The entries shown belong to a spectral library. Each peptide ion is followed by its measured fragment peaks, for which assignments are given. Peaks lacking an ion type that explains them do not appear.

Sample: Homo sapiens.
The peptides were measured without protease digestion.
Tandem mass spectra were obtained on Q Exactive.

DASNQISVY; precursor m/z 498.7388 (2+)
<peaks>
(136.076, 56) (Imm-Y)
(159.076, 18) (a2)
(159.113, 19) (int(SV-CO))
(182.081, 100) (y1)
(187.072, 14) (b2)
(187.108, 13) (int(SV))
(202.083, 4) (int(SN))
(243.109, 13) (int(NQ))
(256.093, 3) (b3-H2O)
(274.102, 5) (b3)
(281.150, 15) (y2)
(330.141, 16) (int(SNQ))
(356.193, 3) (int(NQI))
(370.135, 6) (b4-H2O)
(388.147, 7) (b4)
(401.178, 5) (int(ASNQ))
(443.227, 6) (int(SNQI))
(516.205, 35) (b5)
(601.290, 3) (a6)
(612.259, 7) (b6-NH3)
(629.289, 9) (b6)
(698.310, 15) (b7-H2O)
(716.322, 4) (b7)
(797.378, 4) (b8-H2O)
</peaks>
Match probability: 99%

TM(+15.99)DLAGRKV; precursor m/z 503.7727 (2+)
<peaks>
(185.092, 7) (b2-CH4SO)
(231.079, 1) (b2-H2O)
(246.180, 2) (y2)
(249.090, 9) (b2)
(263.069, 2) (int(M(+15.99)D))
(300.118, 5) (b3-CH4SO)
(342.224, 1) (int(GRK))
(346.108, 2) (b3-H2O)
(364.117, 16) (b3)
(376.152, 1) (int(M(+15.99)DL))
(413.263, 2) (int(AGRK))
(449.207, 3) (a4)
(459.304, 17) (y4)
(477.200, 2) (b4)
(530.340, 40) (y5)
(643.426, 33) (y6)
(697.364, 1) (b7-CH4SO)
(740.438, 2) (y7-H2O)
(741.425, 4) (y7-NH3)
(758.451, 100) (y7)
(761.363, 1) (b7)
(841.492, 10) (y8-CH4SO)
(889.463, 4) (b8)
(905.484, 13) (y8)
(1006.534, 32) (precursor)
</peaks>
Match probability: 99%

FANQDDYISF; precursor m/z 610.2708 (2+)
<peaks>
(136.076, 24) (Imm-Y)
(166.086, 92) (y1)
(191.117, 6) (a2)
(201.123, 5) (int(IS))
(219.113, 6) (b2)
(235.108, 12) (y2-H2O)
(243.109, 7) (int(NQ))
(253.118, 100) (y2)
(333.156, 6) (b3)
(358.135, 4) (int(NQD))
(359.118, 4) (int(QDD))
(394.124, 10) (int(DDY))
(461.214, 5) (b4)
(473.162, 12) (int(NQDD))
(507.206, 3) (int(DDYI))
(559.214, 7) (b5-NH3)
(576.242, 11) (b5)
(674.240, 10) (b6-NH3)
(691.268, 26) (b6)
(826.331, 8) (a7)
(836.322, 6) (b7-H2O)
(837.305, 26) (b7-NH3)
(854.331, 27) (b7)
(950.380, 4) (b8-NH3)
(967.412, 3) (b8)
</peaks>
Match probability: 99%

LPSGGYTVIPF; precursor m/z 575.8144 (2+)
<peaks>
(136.076, 10) (Imm-Y)
(166.086, 5) (y1)
(211.144, 1) (b2)
(263.139, 100) (y2)
(299.137, 5) (int(PSGG))
(376.224, 2) (y3)
(412.218, 1) (b5)
(462.198, 10) (int(PSGGY))
(557.268, 1) (b6-H2O)
(563.246, 6) (int(PSGGYT))
(658.319, 8) (b7-H2O)
(676.331, 8) (b7)
(747.402, 10) (a8)
(757.388, 18) (b8-H2O)
(775.398, 28) (b8)
(860.482, 2) (a9)
(870.477, 4) (b9-H2O)
(888.484, 6) (b9)
</peaks>
Match probability: 99%